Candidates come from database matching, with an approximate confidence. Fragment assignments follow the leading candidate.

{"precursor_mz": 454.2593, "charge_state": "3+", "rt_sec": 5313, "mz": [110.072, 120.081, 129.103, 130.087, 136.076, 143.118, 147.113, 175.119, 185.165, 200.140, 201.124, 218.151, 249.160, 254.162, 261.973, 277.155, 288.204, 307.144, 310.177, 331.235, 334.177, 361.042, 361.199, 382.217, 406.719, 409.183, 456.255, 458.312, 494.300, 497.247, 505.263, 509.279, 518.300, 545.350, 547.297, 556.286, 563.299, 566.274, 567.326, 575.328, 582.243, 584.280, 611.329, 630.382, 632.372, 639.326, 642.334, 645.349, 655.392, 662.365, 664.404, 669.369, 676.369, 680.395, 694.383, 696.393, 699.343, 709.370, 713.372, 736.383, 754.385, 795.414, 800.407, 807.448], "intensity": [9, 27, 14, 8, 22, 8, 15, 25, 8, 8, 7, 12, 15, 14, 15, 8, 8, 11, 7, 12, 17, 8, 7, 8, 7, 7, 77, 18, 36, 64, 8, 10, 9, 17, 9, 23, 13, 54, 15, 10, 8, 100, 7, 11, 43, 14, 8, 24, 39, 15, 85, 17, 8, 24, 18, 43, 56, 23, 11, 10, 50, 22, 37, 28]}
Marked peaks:
147.113	y1+
218.151	y2+
331.235	y3+
494.300	y4+
664.404	y6+
254.162	b2+
382.217	b3+
497.247	b4+
584.280	b5+
754.385	b7+
129.103	y1-H2O+
130.087	y1-NH3+
200.140	y2-H2O+
201.124	y2-NH3+
566.274	b5-H2O+
556.286	a5+
334.177	internal-GLY
136.076	Imm-Y
Candidate peptides:
* RPQDSLGLYLAK - very strong
Calculated monoisotopic mass: 1359.7510 Da
Precursor error: +3.7 ppm
Cleavages seen: 10 of 11
Precursor neutral mass: 1359.756 Da

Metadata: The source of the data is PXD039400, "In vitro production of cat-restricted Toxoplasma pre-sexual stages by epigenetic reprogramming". Species in the dataset: Homo sapiens and Toxoplasma gondii RH. The sample: strain: RH AP2XII-1 mAID / AP2XI-2 mAID; material: infected human foreskin fibroblast cells; genotype: AP2XII-1 and AP2XI-2 conditional double knockdown (auxin-inducible degron); treatment: indole-3-acetic acid (AP2 depletion); time: 48 h; medium: DMEM with 10% fetal bovine serum. Proteins were subjected to digestion with trypsin. The spectra were recorded on Q Exactive HF.